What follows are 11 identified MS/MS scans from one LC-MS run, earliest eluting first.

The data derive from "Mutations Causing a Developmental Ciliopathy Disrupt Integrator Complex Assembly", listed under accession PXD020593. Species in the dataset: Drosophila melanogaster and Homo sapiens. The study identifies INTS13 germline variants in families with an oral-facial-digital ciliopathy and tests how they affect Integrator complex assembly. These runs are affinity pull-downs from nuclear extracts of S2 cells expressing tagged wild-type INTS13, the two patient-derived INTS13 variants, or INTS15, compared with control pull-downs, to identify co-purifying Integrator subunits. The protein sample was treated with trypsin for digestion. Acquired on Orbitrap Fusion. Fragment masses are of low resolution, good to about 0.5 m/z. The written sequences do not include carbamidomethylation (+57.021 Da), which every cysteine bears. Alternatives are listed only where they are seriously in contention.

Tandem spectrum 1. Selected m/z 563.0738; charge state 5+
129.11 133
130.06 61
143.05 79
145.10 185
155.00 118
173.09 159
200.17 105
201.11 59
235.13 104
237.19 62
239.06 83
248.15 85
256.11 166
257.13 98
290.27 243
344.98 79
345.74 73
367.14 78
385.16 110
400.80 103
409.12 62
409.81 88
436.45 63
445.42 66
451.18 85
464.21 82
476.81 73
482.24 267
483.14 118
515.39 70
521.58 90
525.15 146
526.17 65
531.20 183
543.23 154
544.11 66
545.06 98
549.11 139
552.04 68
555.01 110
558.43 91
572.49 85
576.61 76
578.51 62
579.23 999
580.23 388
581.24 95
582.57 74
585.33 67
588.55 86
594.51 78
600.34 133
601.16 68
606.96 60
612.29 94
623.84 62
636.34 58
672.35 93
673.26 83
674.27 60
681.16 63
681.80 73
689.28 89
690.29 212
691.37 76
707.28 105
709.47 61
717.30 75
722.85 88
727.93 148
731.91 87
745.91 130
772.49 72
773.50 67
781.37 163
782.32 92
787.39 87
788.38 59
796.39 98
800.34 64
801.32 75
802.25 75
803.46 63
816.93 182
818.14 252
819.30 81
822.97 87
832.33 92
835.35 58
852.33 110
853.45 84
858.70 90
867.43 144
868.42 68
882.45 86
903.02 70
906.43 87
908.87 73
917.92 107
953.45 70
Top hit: ATTPDRPNHTKDDNAEAAAQQPPHTK (near certain)
Modifications: none
Interpreted peaks: {"y5": 579.23, "y5 13C": 580.23, "y4": 482.24, "b15(2+)": 818.14, "y5(2+)": 290.27, "y6-NH3": 690.29, "a2": 145.10, "b3-H2O": 256.11, "b2": 173.09, "y1-H2O": 129.11, "y4 13C": 483.14, "b2-H2O": 155.00, "y3": 385.16, "b17(2+)": 917.92, "y6": 707.28, "y8": 906.43, "b16(2+)": 882.45, "y2": 248.15, "y4-H2O": 464.21, "y3-H2O": 367.14, "y6-NH3 13C": 691.37, "y13(2+)": 681.80, "b18(2+)": 953.45}

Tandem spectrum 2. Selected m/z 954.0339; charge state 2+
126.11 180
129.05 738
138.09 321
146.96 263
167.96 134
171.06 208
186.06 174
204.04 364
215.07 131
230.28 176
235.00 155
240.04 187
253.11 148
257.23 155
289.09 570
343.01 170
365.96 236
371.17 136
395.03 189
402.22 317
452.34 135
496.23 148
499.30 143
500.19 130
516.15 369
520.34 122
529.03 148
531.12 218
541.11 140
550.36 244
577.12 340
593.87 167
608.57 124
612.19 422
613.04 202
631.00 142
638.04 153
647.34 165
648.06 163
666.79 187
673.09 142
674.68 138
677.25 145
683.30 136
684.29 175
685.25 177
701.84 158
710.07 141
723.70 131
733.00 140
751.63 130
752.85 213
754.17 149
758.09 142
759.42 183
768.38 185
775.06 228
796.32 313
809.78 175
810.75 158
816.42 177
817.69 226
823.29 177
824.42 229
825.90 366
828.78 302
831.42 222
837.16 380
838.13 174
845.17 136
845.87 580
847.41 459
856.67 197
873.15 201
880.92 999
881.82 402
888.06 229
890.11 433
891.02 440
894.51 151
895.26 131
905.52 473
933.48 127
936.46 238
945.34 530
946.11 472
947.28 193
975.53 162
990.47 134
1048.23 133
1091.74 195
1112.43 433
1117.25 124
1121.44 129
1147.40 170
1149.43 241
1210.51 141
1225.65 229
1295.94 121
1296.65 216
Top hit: KQELIALHAKEDEIAAK (near certain)
Modifications: none
Interpreted peaks: {"b16(2+) or y16-H2O(2+)": 880.92, "y1-H2O": 129.05, "y3": 289.09, "p-H2O(2+)": 945.34, "y16(2+)": 890.11, "b5": 612.19, "y15(2+)": 825.90, "y4": 402.22, "b7": 796.32, "y1": 146.96, "y5": 531.12, "b5 13C": 613.04, "b2-NH3": 240.04, "a7": 768.38, "b4": 499.30, "b6": 683.30, "y8(2+)": 452.34, "b8": 933.48}

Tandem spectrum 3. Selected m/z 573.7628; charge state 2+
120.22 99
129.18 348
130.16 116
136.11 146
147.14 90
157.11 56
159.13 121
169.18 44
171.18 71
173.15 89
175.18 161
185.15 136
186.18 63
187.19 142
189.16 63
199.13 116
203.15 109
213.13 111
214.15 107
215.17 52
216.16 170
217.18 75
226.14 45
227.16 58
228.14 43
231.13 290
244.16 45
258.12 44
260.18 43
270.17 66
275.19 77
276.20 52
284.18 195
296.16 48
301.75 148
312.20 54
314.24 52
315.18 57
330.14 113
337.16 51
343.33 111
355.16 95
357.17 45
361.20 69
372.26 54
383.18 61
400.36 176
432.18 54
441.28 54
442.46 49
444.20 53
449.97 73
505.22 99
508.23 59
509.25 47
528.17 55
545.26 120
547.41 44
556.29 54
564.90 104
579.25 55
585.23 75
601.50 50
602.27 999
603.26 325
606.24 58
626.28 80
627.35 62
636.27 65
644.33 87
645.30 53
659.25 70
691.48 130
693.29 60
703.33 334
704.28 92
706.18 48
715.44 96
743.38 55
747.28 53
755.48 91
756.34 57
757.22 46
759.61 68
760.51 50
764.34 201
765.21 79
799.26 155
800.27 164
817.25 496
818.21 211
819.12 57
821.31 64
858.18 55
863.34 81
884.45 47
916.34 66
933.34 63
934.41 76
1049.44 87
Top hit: DDVNTPGSWR (near certain)
Modifications: none
Interpreted peaks: {"y5": 602.27, "y7": 817.25, "y6": 703.33, "y5 13C": 603.26, "b2": 231.13, "y7 13C": 818.21, "y7-H2O(2+)": 400.36, "y1": 175.18, "y5(2+)": 301.75, "imm. W": 159.13, "b5": 545.26, "b3": 330.14, "b2-H2O": 213.13, "y6-H2O(2+) or y2-H2O": 343.33, "a2": 203.15, "p-H2O(2+)": 564.90, "y4": 505.22, "y6 13C": 704.28, "y2": 361.20, "y1-H2O": 157.11, "b5-NH3": 528.17, "b3-H2O": 312.20, "b4": 444.20}

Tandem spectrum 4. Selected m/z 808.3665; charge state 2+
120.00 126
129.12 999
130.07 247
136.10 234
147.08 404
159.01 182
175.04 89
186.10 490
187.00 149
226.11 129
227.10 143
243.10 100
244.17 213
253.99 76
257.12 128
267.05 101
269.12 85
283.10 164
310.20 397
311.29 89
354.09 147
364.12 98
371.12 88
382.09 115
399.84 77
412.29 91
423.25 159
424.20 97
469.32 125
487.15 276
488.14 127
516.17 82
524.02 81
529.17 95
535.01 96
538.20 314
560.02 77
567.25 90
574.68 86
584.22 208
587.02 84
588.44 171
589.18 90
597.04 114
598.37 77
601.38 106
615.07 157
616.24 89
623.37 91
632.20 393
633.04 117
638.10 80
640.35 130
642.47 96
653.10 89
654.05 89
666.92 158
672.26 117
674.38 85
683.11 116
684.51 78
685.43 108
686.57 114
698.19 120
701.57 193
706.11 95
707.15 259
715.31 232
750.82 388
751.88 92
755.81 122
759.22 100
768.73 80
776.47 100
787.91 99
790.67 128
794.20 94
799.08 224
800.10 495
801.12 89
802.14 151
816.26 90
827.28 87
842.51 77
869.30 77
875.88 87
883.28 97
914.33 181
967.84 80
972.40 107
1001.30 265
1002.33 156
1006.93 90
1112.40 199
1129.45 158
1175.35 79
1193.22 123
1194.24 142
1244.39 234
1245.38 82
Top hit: DAGKDQSNFDDIYK (near certain)
Modifications: none
Interpreted peaks: {"y1-H2O": 129.12, "y1": 147.08, "y2": 310.20, "y13(2+)": 750.82, "y4": 538.20, "b5": 487.15, "y8": 1001.30, "imm. Y": 136.10, "y10": 1244.39, "y12(2+)": 715.31, "b3": 244.17, "a2": 159.01, "y7": 914.33, "y3": 423.25, "y9": 1129.45, "b6": 615.07, "y8 13C": 1002.33, "b4-H2O": 354.09, "b3-H2O": 226.11, "imm. F": 120.00, "b8": 816.26, "y5": 653.10, "y10 13C": 1245.38, "b11-H2O": 1175.35, "b8-H2O(2+)": 399.84, "b6-NH3": 598.37}

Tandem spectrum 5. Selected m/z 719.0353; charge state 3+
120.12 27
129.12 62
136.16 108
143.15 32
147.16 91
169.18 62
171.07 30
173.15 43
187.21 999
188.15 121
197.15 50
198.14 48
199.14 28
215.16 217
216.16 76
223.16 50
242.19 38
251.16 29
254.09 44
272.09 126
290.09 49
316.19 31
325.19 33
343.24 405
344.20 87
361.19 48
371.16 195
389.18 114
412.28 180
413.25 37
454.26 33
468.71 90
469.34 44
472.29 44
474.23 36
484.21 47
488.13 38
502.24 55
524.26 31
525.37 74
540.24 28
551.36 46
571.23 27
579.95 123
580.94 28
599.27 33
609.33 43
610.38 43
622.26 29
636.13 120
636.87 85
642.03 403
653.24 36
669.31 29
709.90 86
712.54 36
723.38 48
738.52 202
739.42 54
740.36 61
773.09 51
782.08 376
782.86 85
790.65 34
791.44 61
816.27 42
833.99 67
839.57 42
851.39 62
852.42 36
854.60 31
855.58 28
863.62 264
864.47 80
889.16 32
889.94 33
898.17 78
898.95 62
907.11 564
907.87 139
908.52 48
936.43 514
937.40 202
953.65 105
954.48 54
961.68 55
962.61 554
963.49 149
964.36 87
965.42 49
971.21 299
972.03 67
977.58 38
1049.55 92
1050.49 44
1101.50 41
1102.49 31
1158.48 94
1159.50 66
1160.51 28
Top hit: TLQSYSGFIGHLQNHEPVK (near certain)
Modifications: none
Interpreted peaks: {"a2": 187.21, "y16(2+) or b16(2+)": 907.11, "y3 or b3": 343.24, "y14(2+)": 782.08, "y17(2+)": 971.21, "y15(2+)": 863.62, "b2": 215.16, "y13(2+)": 738.52, "b4-H2O": 412.28, "y10(2+)": 579.95, "y11(2+)": 636.13, "imm. Y": 136.16, "y10": 1158.48, "y1": 147.16, "y12(2+)": 709.90, "y10 13C": 1159.50, "y7": 851.39, "b2-H2O": 197.15, "y6": 723.38, "y9(2+)": 551.36, "y4": 472.29, "y5": 609.33, "y9": 1101.50, "y7 13C": 852.42, "y4-H2O": 454.26, "y9 13C": 1102.49, "imm. F": 120.12}

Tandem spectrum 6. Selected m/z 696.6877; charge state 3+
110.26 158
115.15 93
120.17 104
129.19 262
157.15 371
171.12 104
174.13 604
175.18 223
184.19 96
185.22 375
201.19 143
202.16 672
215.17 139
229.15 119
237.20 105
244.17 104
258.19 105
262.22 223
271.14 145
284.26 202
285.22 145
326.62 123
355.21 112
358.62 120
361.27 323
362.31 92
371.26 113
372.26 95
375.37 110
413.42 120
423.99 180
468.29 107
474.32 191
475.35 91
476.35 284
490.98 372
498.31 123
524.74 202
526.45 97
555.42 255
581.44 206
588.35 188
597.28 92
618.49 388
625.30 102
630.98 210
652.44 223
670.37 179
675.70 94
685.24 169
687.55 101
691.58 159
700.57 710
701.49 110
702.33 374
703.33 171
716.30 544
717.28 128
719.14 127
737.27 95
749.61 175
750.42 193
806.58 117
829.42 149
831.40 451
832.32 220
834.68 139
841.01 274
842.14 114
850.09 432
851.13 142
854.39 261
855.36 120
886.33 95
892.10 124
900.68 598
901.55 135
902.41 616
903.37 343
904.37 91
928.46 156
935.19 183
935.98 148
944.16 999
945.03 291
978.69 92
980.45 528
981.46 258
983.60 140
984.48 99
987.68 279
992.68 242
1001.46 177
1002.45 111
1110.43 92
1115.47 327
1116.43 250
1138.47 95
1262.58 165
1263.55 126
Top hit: NSSTSLVHFNVAENNLVSR (near certain)
Modifications: none
Interpreted peaks: {"y17(2+)": 944.16, "y12(2+)": 700.57, "b2": 202.16, "y8": 902.41, "a2": 174.13, "y16(2+)": 900.68, "y7": 831.40, "y15(2+)": 850.09, "y6": 702.33, "y1-H2O": 157.15, "y8 13C": 903.37, "y10": 1115.47, "y3": 361.27, "y18(2+)": 987.68, "y10 13C": 1116.43, "y2": 262.22, "y7 13C": 832.32, "y4": 474.32, "y5": 588.35, "y9": 1001.46, "y6 13C": 703.33, "y11": 1262.58, "y11 13C": 1263.55, "y14(2+)": 806.58, "y9 13C": 1002.45, "imm. F": 120.17, "y3 13C": 362.31}

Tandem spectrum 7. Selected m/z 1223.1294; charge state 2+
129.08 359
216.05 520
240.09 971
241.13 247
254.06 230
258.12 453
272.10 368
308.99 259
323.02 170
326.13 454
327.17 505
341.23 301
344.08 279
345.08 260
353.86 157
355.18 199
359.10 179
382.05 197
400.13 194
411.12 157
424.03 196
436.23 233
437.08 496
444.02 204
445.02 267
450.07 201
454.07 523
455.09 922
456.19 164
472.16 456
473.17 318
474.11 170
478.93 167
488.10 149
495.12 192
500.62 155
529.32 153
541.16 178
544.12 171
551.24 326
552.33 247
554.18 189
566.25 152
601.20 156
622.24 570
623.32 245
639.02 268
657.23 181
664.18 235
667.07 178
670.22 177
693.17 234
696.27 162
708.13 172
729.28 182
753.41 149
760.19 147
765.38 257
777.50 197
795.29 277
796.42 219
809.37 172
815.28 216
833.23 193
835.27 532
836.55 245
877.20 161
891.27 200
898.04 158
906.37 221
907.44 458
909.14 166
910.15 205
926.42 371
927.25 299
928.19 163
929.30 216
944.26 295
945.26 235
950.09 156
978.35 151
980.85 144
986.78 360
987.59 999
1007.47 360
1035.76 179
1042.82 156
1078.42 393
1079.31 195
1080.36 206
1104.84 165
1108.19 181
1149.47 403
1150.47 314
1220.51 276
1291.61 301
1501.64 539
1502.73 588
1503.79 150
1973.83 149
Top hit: EQSQPSSSLPIAAAATAAAAATTTTK (near certain)
Modifications: none
Interpreted peaks: {"b2-H2O": 240.09, "b4-H2O": 455.09, "y17 13C": 1502.73, "y6": 622.24, "y17": 1501.64, "y9": 835.27, "b3-H2O": 327.17, "b2": 258.12, "y13": 1149.47, "y12": 1078.42, "b9-H2O": 926.42, "y22(2+)": 986.78, "y11": 1007.47, "y1-H2O": 129.08, "y5": 551.24, "y13 13C": 1150.47, "y15": 1291.61, "b9": 944.26, "y14": 1220.51, "b6-H2O": 639.02, "a4": 445.02, "y6 13C": 623.32, "y7": 693.17, "y10": 906.37, "y4": 450.07, "y12 13C": 1079.31, "b6": 657.23}

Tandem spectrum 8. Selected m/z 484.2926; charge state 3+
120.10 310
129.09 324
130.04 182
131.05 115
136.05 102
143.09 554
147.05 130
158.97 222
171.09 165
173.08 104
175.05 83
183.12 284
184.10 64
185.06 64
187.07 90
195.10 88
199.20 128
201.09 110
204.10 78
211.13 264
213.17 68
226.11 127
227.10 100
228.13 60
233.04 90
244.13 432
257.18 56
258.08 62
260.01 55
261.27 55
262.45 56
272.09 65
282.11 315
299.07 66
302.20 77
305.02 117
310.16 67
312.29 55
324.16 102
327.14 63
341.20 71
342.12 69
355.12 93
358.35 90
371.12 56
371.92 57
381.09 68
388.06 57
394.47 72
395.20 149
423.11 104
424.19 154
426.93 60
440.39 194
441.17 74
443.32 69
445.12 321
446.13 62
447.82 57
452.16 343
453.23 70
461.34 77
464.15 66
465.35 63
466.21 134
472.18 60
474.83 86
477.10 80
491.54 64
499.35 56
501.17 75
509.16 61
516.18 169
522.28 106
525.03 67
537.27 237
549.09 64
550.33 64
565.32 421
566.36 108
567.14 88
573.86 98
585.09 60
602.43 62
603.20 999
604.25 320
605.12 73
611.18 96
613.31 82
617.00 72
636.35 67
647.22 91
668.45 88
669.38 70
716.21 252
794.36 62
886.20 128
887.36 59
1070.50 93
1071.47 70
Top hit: AVPLALGLISASNPK (near certain)
Modifications: none
Interpreted peaks: {"y6": 603.20, "a2": 143.09, "y2": 244.13, "b6": 565.32, "b5": 452.16, "y1-H2O": 129.09, "y4": 445.12, "y7": 716.21, "a6": 537.27, "y5": 516.18, "b2": 171.09, "a5": 424.19, "y1": 147.05, "b6 13C": 566.36, "y11": 1070.50, "y11 13C": 1071.47, "b5 13C": 453.23, "b4": 381.09, "y4 13C": 446.13}

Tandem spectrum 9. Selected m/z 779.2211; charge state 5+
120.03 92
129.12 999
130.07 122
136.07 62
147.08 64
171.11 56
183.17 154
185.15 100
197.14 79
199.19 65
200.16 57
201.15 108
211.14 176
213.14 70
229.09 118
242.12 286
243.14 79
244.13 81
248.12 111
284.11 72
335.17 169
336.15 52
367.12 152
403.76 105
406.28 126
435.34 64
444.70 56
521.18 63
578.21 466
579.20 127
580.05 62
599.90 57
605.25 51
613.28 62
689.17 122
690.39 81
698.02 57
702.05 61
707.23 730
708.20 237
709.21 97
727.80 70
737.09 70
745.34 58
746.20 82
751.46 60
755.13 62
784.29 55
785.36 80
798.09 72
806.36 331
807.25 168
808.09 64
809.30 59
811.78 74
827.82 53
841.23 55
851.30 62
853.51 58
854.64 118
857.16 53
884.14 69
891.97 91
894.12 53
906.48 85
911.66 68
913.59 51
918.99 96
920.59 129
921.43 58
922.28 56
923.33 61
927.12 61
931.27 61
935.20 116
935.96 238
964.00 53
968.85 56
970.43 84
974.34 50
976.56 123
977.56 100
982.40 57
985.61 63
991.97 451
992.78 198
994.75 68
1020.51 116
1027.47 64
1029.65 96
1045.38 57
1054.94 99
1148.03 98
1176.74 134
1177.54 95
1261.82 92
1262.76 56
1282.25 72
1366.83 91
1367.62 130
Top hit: LKPLPLETVRPFVFESVVLADHADELGLVEGDASTK (near certain)
Modifications: none
Interpreted peaks: {"y1-H2O": 129.12, "y7": 707.23, "y6": 578.21, "b27(3+)": 991.97, "y8": 806.36, "b2": 242.12, "y7 13C": 708.20, "y3": 335.17, "y8 13C": 807.25, "y6 13C": 579.20, "y4": 406.28, "y10": 976.56, "y20(2+)": 1020.51, "y2": 248.12, "y8(2+)": 403.76, "b28(3+)": 1029.65, "imm. F": 120.03, "y19(2+)": 970.43, "b13(2+) or b20(3+)": 746.20, "y1": 147.08, "b4-NH3": 435.34, "y5": 521.18}

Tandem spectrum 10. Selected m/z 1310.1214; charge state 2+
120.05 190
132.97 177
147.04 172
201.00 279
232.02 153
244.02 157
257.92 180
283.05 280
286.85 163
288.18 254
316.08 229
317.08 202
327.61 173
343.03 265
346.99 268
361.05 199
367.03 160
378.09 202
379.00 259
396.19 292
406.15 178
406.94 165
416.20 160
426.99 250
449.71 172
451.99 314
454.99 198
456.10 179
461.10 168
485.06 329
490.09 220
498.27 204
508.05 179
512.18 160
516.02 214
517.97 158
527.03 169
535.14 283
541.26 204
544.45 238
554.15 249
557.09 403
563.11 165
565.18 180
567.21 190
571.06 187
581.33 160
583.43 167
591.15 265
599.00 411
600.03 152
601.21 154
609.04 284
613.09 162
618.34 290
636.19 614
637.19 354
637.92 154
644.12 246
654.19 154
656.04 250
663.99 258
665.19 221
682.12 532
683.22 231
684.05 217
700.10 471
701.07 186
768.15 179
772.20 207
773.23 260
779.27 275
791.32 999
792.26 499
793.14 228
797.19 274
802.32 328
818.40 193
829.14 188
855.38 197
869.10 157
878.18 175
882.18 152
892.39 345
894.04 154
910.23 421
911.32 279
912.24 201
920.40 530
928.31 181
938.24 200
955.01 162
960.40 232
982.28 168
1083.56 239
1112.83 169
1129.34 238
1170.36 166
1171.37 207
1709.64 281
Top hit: SGCM(ox)FTPIPVELTSYEPETFGLK (near certain)
Modifications: oxidation on M4
Interpreted peaks: {"y7": 791.32, "y11(2+)": 636.19, "b6-H2O": 682.12, "y8": 920.40, "y7 13C": 792.26, "b6": 700.10, "b8": 910.23, "b5": 599.00, "b4": 451.99, "y15": 1709.64, "b8 13C": 911.32, "b7": 797.19, "y17(2+)": 960.40, "b6-H2O 13C": 683.22, "y3": 317.08, "y15(2+)": 855.38, "imm. F": 120.05, "a5": 571.06, "b6 13C": 701.07, "y5": 565.18, "y1": 147.04, "y10": 1170.36, "b5 13C": 600.03, "a8": 882.18}

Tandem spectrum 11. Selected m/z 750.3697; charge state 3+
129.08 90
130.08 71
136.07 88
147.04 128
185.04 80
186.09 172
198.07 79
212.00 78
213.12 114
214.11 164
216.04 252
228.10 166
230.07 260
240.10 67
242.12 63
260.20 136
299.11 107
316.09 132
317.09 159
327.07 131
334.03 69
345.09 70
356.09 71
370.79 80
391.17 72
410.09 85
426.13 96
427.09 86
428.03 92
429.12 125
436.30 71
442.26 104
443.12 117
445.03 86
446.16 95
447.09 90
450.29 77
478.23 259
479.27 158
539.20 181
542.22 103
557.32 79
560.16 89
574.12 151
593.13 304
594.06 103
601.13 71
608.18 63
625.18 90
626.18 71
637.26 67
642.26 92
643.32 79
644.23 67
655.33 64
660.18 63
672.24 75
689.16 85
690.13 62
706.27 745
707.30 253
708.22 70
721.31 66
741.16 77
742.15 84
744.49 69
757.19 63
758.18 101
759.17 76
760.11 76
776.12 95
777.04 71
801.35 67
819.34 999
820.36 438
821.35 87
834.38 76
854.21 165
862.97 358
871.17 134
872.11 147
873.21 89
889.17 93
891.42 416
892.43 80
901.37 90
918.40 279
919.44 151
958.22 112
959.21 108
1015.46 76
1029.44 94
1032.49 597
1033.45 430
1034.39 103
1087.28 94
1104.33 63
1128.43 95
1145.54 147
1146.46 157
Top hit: DNSQEDSLSQINVLIDSMIK (near certain)
Modifications: none
Interpreted peaks: {"y7": 819.34, "y6": 706.27, "y9": 1032.49, "y7 13C": 820.36, "y9 13C": 1033.45, "y5": 593.13, "y8": 918.40, "b2": 230.07, "y4": 478.23, "y6 13C": 707.30, "b3": 317.09, "y8 13C": 919.44, "b5": 574.12, "y10": 1145.54, "y2": 260.20, "y1": 147.04, "y5 13C": 594.06, "b7-H2O": 758.18, "b7": 776.12, "b8": 889.17, "b4-NH3": 428.03, "y8-NH3": 901.37, "b4": 445.03, "b6": 689.16, "b2-H2O": 212.00, "y9-NH3": 1015.46, "y3": 391.17, "y7-H2O": 801.35, "y11(2+)": 637.26, "y2-H2O": 242.12, "b10": 1104.33}